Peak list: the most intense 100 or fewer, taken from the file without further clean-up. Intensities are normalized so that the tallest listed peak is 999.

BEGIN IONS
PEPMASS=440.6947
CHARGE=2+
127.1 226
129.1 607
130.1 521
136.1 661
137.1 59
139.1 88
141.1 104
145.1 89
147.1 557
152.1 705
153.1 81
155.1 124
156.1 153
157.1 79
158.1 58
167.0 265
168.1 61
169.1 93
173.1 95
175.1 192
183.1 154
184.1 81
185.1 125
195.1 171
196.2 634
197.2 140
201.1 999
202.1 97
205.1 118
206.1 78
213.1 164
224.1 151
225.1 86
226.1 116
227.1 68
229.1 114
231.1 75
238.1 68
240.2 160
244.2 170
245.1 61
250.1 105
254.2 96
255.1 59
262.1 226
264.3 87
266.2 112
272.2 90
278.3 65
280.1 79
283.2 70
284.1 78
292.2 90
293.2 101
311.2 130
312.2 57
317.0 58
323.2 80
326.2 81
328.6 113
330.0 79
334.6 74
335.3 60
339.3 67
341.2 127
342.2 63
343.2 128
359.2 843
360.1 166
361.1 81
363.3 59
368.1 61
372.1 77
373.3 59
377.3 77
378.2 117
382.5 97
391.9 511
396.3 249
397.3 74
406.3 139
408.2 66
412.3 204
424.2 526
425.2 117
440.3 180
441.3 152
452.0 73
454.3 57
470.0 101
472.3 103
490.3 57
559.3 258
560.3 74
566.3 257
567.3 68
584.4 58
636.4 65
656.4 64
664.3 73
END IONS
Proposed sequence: GS[Phospho]PSLPDK - 99%
Molecular formula: C34H58N9O16P; Calculated monoisotopic mass: 879.3739 Da; Cleavages seen: 6 of 7; Protein: Dedicator of cytokinesis protein 3 (Dock3, Q8CIQ7); Position in protein: 1762-1769; Observed mass: 879.375 Da
Fragment annotation:
  127.1 b2-H3PO4
  129.1 y1-H2O
  147.1 y1
  224.1 b3-H3PO4
  262.1 y2
  311.2 b4-H3PO4
  359.2 y3
  360.1 y3 M+1
  391.9 prec-H3PO4^2
  424.2 b5-H3PO4
  425.2 b5-H3PO4 M+1
  454.3 y4-H2O
  472.3 y4
  559.3 y5
  560.3 y5 M+1
  636.4 b7-H3PO4
  656.4 y6

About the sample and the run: The specimen is from Mus musculus. Instrument: Orbitrap Fusion Lumos. Fragment masses are of low resolution, good to about 0.5 m/z.